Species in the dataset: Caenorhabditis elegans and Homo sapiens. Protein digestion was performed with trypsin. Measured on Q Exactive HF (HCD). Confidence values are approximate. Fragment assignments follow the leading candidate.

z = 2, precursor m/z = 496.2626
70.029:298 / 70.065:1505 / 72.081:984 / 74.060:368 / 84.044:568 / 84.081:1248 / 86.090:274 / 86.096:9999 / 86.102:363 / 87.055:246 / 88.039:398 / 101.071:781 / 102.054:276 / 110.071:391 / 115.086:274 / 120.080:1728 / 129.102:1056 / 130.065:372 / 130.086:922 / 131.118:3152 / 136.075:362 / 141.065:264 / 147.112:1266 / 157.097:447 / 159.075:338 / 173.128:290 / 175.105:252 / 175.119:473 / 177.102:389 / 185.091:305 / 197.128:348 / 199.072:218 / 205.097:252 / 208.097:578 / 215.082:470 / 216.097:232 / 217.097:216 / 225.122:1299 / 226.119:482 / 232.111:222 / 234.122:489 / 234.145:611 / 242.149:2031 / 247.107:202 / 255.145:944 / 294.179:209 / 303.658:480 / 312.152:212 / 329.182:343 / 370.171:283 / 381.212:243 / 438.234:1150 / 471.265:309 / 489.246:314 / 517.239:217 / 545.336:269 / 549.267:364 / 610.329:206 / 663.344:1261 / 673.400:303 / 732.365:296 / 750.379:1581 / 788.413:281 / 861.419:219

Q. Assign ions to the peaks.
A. 147.112 y1+; 234.145 y2+; 381.212 y3+; 438.234 y4+; 663.344 y6+; 750.379 y7+; 242.149 b2+; 329.182 b3+; 129.102 y1-H2O+; 130.086 y1-NH3+; 549.267 y5-NH3+; 732.365 y7-H2O+; 861.419 y8-NH3+; 225.122 b2-NH3+; 312.152 b3-NH3+; 157.097 int(SP-CO); 177.102 int(GF-CO); 185.091 int(SP); 205.097 int(GF); 216.097 int(QS); 226.119 int(PQ); 370.171 int(SPQG); 517.239 int(PQGFS); 70.065 P immonium; 84.044 Q-NH3 immonium; 84.081 K-NH3 immonium; 86.096 L/I immonium; 101.071 Q immonium; 120.080 F immonium

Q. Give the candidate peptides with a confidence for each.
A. LQSPQGFSK, very high, 99%

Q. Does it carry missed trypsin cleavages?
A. No.

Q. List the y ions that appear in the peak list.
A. y1, y2, y3, y4, y6 and y7.